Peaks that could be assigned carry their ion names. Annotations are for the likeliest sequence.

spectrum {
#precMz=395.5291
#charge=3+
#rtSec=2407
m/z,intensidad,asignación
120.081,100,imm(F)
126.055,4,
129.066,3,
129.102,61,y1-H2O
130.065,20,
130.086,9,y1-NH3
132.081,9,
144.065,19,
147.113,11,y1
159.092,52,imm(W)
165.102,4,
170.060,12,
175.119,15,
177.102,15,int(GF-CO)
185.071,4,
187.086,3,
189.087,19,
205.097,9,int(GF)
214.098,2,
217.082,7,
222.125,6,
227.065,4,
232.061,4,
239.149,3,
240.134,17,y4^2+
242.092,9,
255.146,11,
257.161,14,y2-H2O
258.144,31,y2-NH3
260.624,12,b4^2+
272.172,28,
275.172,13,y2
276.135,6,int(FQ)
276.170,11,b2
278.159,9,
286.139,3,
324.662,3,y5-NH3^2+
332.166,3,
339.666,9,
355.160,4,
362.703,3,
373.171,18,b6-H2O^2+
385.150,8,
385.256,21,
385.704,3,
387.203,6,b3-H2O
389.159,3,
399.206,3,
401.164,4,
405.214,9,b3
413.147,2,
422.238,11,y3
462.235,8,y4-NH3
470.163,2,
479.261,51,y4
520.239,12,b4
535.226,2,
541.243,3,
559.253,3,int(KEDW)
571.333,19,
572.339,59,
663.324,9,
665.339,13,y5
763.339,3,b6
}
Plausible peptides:
- FKEDWGFQK (99%)
Mods: none | Calculated monoisotopic mass: 1183.5662 Da | Backbone bonds with an ion: 7 of 8 | Species: Homo sapiens | Neutral mass: 1183.565 Da

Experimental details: This sample is of Homo sapiens origin. Digestion protease: trypsin. MS/MS fragmentation: HCD.